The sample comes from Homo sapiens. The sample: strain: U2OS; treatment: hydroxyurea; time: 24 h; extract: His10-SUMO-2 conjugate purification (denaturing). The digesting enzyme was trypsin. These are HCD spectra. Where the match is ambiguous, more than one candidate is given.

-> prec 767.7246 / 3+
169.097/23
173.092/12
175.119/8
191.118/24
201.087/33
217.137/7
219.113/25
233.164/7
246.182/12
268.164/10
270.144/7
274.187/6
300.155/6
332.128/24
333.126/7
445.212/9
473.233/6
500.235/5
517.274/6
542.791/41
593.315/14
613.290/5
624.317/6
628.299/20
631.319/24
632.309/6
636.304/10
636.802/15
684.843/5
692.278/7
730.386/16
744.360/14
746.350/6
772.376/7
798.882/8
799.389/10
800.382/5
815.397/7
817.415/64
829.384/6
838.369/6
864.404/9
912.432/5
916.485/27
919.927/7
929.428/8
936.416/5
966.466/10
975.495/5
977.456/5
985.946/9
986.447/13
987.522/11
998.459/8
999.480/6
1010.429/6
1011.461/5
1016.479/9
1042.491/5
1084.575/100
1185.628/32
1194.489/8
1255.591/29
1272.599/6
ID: AEMIDALANSVTPAVSVNNEVR isolated at M+1
Confidence: 90%
PTMs: none
Formula: C96H162N28O35S
Share of listed intensity explained: 59%
Taxon: Homo sapiens
Stretches of unproven order: A1-E2, D5-L7, N9-S10, N19-E20
Peak labels: {"175.119": "y(1) +R", "274.187": "y(2) +V", "517.274": "y(4) +NE", "631.319": "y(5) +N", "730.386": "y(6) +V", "817.415": "y(7) +S", "916.485": "y(8) +V", "987.522": "y(9) +A", "1084.575": "y(10) +P", "542.791": "y(10)++", "1185.628": "y(11) +T", "593.315": "y(11)++", "201.087": "b(2) +AE", "332.128": "b(3) +M", "445.212": "b(4) +I", "744.360": "b(7) +DAL", "815.397": "b(8) +A", "1016.479": "b(10) +NS", "998.459": "b(10)-H2O", "173.092": "a(2)", "169.097": "internal-PA", "268.164": "internal-PAV", "270.144": "internal-TPA", "300.155": "internal-IDA"}